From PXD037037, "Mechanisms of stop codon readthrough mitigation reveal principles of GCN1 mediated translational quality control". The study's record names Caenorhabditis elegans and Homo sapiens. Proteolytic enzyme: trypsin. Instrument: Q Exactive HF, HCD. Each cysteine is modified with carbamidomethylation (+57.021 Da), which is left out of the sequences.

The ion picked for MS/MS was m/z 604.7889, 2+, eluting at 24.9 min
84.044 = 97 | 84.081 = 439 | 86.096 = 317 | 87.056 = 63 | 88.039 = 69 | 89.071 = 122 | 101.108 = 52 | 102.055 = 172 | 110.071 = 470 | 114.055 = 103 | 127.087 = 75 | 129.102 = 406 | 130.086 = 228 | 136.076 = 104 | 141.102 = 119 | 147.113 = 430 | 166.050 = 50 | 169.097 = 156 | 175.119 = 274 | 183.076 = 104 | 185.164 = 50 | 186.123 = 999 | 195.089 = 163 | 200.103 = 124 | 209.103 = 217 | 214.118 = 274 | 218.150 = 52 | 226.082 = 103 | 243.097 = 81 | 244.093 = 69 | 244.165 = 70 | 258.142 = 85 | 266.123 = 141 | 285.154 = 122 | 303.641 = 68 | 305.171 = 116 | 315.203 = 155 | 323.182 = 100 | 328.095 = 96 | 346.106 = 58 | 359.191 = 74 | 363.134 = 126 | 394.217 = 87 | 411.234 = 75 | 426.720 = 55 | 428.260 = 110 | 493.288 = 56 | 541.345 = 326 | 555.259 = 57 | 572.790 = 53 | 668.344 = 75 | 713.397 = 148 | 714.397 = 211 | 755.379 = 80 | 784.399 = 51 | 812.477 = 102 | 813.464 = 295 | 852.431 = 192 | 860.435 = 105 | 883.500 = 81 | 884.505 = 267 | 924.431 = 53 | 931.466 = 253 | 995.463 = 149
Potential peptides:
  NVALDRDM[Oxidation]MK (low)
  NVALDRDMM[Oxidation]K (very low)
Taxon: Homo sapiens
Fragment annotation (top candidate): 186.123 (a2) | 84.081 (K-NH3 immonium) | 147.113 (y1) | 129.102 (y1-H2O) | 86.096 (L/I immonium) | 214.118 (b2) | 931.466 (y8-CH4SO) | 130.086 (y1-NH3) | 995.463 (y8) | 285.154 (b3) | 88.039 (D immonium) | 87.056 (a1) | 572.790 (parent-CH4SO^2) | 924.431 (y7) | 101.108 (K immonium) | 784.399 (b7)
Likely also present: KGHAVGDIPGVR, 2+, precursor 603.34. Ions: 175.119 (y1) | 323.182 (b3) | 394.217 (b4) | 428.260 (y4) | 493.288 (b5) | 541.345 (y5) | 713.397 (y7) | 883.500 (y9)